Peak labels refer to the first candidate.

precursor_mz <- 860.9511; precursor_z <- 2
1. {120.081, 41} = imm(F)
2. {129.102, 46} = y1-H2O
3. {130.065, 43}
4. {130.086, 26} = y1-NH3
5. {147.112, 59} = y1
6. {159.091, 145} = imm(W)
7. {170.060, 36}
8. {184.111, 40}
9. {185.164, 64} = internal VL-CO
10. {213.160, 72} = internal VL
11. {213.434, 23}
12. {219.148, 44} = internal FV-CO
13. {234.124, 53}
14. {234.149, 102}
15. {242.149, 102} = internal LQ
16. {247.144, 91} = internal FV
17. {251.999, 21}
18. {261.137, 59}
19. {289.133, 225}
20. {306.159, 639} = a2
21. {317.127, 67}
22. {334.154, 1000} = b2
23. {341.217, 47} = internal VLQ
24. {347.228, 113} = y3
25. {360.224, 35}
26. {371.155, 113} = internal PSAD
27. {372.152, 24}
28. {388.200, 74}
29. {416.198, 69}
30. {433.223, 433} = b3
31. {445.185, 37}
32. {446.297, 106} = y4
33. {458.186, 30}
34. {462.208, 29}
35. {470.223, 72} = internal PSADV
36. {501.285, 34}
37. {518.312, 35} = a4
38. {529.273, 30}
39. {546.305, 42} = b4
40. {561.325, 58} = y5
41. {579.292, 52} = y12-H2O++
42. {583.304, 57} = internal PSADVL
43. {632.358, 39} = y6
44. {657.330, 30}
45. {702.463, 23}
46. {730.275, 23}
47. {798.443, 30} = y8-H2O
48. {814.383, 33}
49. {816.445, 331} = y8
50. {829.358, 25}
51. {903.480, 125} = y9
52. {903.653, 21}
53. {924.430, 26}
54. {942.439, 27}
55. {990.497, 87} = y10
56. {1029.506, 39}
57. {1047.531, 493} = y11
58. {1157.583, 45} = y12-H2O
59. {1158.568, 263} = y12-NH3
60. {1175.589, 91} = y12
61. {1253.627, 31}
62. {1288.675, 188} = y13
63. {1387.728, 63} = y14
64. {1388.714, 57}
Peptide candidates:
* WFVLQGSSPSADVLSK	99%
Modifications: none | Matched intensity: 79% | Bond coverage: 12 of 15 | Observed mass: 1719.888 Da

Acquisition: The protease here was trypsin. Mass spectrometer Q Exactive, fragmentation HCD.